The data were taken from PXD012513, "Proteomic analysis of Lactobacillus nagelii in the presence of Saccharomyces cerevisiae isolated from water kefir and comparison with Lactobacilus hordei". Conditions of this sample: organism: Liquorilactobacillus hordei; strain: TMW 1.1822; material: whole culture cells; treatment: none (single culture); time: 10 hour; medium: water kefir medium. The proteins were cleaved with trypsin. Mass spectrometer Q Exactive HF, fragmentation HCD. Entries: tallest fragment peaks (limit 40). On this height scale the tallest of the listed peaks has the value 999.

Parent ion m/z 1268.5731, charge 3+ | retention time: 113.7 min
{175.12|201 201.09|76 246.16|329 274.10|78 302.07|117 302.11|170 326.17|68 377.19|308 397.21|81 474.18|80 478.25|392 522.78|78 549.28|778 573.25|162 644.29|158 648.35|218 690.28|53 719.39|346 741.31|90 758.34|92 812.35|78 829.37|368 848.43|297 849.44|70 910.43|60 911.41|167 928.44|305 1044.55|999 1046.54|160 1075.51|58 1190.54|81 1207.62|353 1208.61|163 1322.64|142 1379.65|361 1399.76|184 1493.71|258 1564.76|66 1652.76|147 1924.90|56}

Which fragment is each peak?
| m/z | ion |
|---|---|
| 175.12 | y1 +R |
| 246.16 | y2 +A |
| 377.19 | y3 +M |
| 478.25 | y4 +T |
| 549.28 | y5 +A |
| 648.35 | y6 +V |
| 719.39 | y7 +A |
| 848.43 | y8 +E |
| 1044.55 | y10 +PV |
| 522.78 | y10^2+ |
| 1207.62 | y11 +Y |
| 1322.64 | y12 +D |
| 1379.65 | y13 +G |
| 1493.71 | y14 +N |
| 1564.76 | y15 +A |
| 1924.90 | y19 |
| 201.09 | b2 +AE |
| 474.18 | b5 +ASD |
| 573.25 | b6 +V |
| 644.29 | b7 +A |
| 758.34 | b8 +N |
| 829.37 | b9 +A |
| 928.44 | b10 +V |
| 1075.51 | b11 +F |
| 1190.54 | b12 +D |
| 741.31 | b8-NH3 |
| 812.35 | b9-NH3 |
| 910.43 | b10-H2O |
| 911.41 | b10-NH3 |
| 274.10 | ASD internal |
| 326.17 | PVE internal |
| 397.21 | PVEA internal |

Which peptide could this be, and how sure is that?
{"AEASDVANAVFDGTDATMLSGESANGDYPVEAVATMAR": 0.99}